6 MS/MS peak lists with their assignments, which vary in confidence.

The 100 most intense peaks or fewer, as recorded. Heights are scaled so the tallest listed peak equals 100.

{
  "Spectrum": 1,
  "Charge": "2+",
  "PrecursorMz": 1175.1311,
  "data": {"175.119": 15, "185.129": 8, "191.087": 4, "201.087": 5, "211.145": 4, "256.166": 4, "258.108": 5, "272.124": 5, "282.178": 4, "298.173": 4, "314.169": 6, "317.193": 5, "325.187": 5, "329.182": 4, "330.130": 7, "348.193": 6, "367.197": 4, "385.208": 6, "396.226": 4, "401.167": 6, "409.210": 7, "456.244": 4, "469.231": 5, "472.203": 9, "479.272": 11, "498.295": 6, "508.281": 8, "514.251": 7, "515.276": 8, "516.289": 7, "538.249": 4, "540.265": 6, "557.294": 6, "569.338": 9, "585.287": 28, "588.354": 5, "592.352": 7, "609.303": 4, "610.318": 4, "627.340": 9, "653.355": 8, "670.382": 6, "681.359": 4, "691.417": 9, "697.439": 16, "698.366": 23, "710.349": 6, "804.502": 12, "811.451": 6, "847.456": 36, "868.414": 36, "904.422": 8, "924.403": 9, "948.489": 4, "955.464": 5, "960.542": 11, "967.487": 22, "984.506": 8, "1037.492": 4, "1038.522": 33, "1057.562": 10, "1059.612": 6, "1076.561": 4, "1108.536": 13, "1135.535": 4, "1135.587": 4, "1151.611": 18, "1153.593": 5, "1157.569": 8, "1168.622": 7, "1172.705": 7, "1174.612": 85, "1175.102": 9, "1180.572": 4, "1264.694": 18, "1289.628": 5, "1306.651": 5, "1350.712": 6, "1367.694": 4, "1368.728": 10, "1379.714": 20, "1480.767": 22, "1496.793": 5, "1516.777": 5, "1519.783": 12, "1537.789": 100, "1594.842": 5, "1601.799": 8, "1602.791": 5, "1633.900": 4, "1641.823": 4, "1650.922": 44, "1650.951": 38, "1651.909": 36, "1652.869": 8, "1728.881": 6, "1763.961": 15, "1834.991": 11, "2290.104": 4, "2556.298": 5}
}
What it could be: {"LAEEAALLGTDLLAVGTTYEAAR selected as M+1": "probable"}
From protein: Alanine racemase (SRIMR7_19595, A0ABY3Z3F9)
Location: 42-64
Fragment ions:
ion	m/z
y1	175.119
b2	185.129
int. AE	201.087
int. AAL	256.166
int. EAA	272.124
b3	314.169
y3	317.193
int. AVGT	329.182
int. AEE	330.130
int. EAAL	385.208
int. AEEA	401.167
b5	514.251
a6	557.294
b6	585.287
y5	609.303
a7	670.382
y13-18(2+)	681.359
b7	698.366
y6	710.349
b8	811.451
y8	868.414
y9	967.487
y10	1038.522
y11	1151.611
y12	1264.694
y13	1379.714
y14	1480.767
y15-18	1519.783
y15	1537.789
y17	1763.961
y18	1834.991

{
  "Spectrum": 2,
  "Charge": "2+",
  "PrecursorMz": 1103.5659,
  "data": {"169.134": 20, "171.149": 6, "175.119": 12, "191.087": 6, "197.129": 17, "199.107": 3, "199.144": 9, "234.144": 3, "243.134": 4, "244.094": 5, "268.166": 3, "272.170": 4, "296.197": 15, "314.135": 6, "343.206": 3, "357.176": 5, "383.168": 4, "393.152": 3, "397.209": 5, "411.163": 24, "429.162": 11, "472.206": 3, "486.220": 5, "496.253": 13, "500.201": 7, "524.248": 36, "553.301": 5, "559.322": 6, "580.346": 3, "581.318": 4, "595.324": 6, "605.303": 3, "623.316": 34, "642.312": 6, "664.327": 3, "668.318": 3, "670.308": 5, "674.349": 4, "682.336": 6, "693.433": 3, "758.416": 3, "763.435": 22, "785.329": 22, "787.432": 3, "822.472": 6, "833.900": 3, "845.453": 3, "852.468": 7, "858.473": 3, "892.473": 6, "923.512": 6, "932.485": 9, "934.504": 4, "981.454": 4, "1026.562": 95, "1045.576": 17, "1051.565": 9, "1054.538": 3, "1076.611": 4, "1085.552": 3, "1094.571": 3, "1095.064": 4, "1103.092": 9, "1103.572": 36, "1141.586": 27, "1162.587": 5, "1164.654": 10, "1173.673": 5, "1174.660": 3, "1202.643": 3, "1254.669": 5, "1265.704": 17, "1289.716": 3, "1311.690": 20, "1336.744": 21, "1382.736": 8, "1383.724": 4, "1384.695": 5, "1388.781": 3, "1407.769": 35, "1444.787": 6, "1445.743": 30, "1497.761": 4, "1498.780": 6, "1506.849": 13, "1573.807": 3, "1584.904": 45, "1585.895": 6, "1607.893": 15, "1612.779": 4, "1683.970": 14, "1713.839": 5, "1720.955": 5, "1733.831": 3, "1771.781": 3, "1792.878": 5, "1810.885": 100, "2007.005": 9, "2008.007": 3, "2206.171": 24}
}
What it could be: {"VVPVPTDDAGLDPAALDEIAAR selected as M+1": "probable"}
From protein: 2-aminoadipate transaminase (lysN3, A0ABY3Z9C6)
Location: 145-166
Fragment ions:
ion	m/z
a2	171.149
y1	175.119
b2	199.144
int. DAG	244.094
b3	296.197
int. PTD	314.135
int. DAGL	357.176
int. LDPA	397.209
int. PTDD	429.162
int. PTDDA	500.201
y5	559.322
y6	674.349
y7	787.432
y8	858.473
y10	1026.562
precursor-17(2+)	1094.571
precursor-17(2+)+i	1095.064
y11	1141.586
y12	1254.669
y13	1311.690
y14	1382.736
y15	1497.761
y16	1612.779
y17	1713.839
y18-18	1792.878
y18	1810.885
y20	2007.005
y20+i	2008.007

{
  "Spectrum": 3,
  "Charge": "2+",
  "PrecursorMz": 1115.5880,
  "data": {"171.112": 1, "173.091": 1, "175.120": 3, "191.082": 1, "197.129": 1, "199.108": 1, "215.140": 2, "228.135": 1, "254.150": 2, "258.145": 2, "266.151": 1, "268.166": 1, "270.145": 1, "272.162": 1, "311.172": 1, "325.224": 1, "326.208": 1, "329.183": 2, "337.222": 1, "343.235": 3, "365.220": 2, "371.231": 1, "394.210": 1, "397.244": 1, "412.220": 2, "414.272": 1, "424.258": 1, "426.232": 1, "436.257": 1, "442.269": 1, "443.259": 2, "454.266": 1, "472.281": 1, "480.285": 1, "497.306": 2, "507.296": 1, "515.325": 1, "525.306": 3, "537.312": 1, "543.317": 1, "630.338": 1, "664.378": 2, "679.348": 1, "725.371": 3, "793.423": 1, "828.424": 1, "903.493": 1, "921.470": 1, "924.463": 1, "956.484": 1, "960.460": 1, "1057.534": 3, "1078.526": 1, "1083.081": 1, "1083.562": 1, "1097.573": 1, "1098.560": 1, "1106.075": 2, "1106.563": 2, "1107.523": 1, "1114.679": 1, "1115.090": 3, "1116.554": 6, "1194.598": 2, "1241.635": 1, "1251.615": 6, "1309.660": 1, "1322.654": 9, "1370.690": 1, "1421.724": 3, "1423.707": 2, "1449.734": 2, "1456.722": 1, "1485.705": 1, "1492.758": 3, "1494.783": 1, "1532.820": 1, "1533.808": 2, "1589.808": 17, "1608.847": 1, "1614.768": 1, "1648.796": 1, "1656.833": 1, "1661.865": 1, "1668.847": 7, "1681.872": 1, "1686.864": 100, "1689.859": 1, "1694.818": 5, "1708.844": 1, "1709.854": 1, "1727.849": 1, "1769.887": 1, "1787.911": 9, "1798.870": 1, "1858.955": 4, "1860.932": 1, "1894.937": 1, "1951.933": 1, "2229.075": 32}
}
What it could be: {"LTGVATPPAVAGHTYEQYVVR selected as M+1": "secure"}
From protein: L-glutamine:2-deoxy-scyllo-inosose aminotransferase (btrR1, A0ABY3YZ44)
Location: 123-143
Fragment ions:
ion	m/z
int. VA	171.112
int. AT	173.091
y1	175.120
b2-18	197.129
int. TP	199.108
b2	215.140
int. GVA	228.135
b3-18	254.150
int. TGV	258.145
int. PPA	266.151
int. PAV	268.166
int. ATP	270.145
b3	272.162
int. TGVA	329.183
a4	343.235
int. PPAV	365.220
b4	371.231
a5	414.272
b5-18	424.258
int. PPAVA	436.257
b5	442.269
b6-18	525.306
b6	543.317
y5	664.378
y6	793.423
y17-17(2+)	921.470
y7	956.484
y8	1057.534
precursor-18(2+)	1106.075
precursor(2+)	1115.090
y9	1194.598
y10	1251.615
y11	1322.654
y12	1421.724
y13	1492.758
y14	1589.808
y15-18	1668.847
y15	1686.864
y16-18	1769.887
y16	1787.911
y17	1858.955

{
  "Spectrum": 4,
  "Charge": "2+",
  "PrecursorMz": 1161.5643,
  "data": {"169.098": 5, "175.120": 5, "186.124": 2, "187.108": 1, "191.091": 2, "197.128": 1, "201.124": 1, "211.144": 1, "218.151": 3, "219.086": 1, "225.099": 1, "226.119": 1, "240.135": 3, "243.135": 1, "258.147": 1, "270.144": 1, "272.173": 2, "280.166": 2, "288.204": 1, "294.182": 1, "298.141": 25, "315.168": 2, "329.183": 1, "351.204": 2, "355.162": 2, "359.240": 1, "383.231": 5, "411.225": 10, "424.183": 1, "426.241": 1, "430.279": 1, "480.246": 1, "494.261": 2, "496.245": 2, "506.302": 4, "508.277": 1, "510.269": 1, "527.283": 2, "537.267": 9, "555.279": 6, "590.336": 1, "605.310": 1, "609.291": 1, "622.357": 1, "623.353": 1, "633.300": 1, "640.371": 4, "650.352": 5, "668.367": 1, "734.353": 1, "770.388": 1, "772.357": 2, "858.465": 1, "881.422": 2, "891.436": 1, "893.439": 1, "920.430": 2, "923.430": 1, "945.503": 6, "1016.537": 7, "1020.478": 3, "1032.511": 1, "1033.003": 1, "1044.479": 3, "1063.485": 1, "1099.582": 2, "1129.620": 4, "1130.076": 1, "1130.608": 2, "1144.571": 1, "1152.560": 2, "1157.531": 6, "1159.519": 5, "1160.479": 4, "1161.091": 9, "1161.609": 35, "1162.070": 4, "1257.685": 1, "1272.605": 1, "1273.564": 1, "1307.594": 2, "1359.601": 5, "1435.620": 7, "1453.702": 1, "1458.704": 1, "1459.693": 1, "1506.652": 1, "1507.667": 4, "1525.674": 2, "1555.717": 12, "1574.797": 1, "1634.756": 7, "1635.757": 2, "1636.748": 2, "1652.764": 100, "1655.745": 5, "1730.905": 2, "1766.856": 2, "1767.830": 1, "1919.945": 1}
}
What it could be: {"GSLPAEIPPVSDHTFYDFEAK selected as M+2": "secure"}
From protein: D-alanine--D-alanine ligase (ddl, A0ABY3YZ19)
Location: 263-283
Fragment ions:
ion	m/z
int. PA	169.098
int. VS	187.108
int. PV	197.128
y2-17	201.124
int. LP	211.144
y2	218.151
b3-18	240.135
int. EI	243.135
b3	258.147
int. PPV	294.182
int. PAE	298.141
y3-18	329.183
int. LPAE	411.225
b5	426.241
y4	494.261
int. PPVSD	496.245
int. PAEIP	508.277
a6	527.283
b6-18	537.267
b6	555.279
y5	609.291
int. PPVSDH	633.300
a7	640.371
b7-18	650.352
b7	668.367
y6	772.357
y8	1020.478
y9	1157.531
y11	1359.601
y13	1555.717
y14-18	1634.756
y14-18+i	1635.757
y14-18+2i	1636.748
y14	1652.764

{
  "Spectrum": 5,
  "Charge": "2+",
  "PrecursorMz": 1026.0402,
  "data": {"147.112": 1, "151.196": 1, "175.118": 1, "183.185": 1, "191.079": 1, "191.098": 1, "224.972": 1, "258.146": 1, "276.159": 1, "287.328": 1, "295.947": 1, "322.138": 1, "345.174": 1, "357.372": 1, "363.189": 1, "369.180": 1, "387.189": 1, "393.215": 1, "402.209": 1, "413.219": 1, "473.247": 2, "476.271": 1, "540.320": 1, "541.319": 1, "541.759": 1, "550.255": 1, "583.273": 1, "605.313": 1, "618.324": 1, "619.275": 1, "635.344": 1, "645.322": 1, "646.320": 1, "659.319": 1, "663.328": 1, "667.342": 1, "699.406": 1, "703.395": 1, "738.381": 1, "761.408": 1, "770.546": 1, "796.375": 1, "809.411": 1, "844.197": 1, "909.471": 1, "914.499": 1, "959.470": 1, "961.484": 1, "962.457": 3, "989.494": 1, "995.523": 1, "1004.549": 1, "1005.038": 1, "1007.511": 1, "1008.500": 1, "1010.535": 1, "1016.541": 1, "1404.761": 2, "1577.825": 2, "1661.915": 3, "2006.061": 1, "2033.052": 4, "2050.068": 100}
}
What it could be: {"ASTETRPTVVVLHGEPGSGR selected as M+1": "uncertain"}
Fragment ions:
ion	m/z
y1	175.118
y5	473.247
a6	618.324
b6	646.320
y7	659.319
y8	796.375
y9	909.471
precursor-18(2+)	1016.541
y14	1404.761
b15	1577.825
y16	1661.915
precursor	2050.068

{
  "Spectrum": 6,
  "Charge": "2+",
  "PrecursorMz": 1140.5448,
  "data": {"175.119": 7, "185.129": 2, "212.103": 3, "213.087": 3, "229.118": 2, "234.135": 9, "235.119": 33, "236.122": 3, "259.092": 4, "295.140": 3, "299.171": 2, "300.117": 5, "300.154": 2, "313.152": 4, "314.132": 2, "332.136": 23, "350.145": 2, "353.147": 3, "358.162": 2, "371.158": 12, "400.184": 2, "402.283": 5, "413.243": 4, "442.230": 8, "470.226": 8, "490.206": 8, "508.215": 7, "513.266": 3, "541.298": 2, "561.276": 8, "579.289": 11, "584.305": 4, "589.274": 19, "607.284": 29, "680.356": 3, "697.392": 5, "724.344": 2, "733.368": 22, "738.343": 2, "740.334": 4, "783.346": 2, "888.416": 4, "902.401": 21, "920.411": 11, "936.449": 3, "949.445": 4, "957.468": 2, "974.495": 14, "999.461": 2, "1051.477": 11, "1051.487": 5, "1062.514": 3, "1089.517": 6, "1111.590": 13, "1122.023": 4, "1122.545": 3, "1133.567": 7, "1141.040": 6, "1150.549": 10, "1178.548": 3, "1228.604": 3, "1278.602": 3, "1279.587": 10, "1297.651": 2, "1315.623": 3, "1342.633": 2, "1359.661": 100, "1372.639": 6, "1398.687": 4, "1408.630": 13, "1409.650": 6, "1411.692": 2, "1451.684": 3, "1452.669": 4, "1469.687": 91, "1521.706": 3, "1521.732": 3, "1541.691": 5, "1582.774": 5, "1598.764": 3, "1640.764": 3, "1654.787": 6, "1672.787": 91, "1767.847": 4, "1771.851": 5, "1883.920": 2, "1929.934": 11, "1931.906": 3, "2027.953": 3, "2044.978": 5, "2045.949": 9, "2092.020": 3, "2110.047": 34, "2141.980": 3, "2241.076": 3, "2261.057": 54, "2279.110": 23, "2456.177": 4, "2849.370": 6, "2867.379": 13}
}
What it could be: {"HPDSAVPTDPEALTDYFTFR selected as M+1": "probable"}
From protein: Aminodeoxyfutalosine deaminase (add2, A0ABY3YY86)
Location: 59-78
Fragment ions:
ion	m/z
y1	175.119
int. AL	185.129
int. PD	213.087
b2	235.119
b2+i	236.122
int. PDS	300.117
b3-18	332.136
b3	350.145
int. PDSA	371.158
int. PDSAV	470.226
b5-18	490.206
b5	508.215
a6	579.289
b6-18	589.274
b6	607.284
y5	733.368
b9-18	902.401
b9	920.411
y7	949.445
b10-18	999.461
y9	1133.567
y11-17	1342.633
y11	1359.661
y14-18	1654.787
y14	1672.787
y15	1771.851
y17	1929.934

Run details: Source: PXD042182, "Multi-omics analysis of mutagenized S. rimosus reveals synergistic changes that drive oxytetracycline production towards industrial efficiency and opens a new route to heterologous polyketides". The biological source of the sample is Streptomyces rimosus subsp. rimosus. Digestion of the proteins employed trypsin. The experiment used Q Exactive HF as its mass spectrometer. Where isotope peaks gave a fragment's charge, it was converted to its singly charged m/z.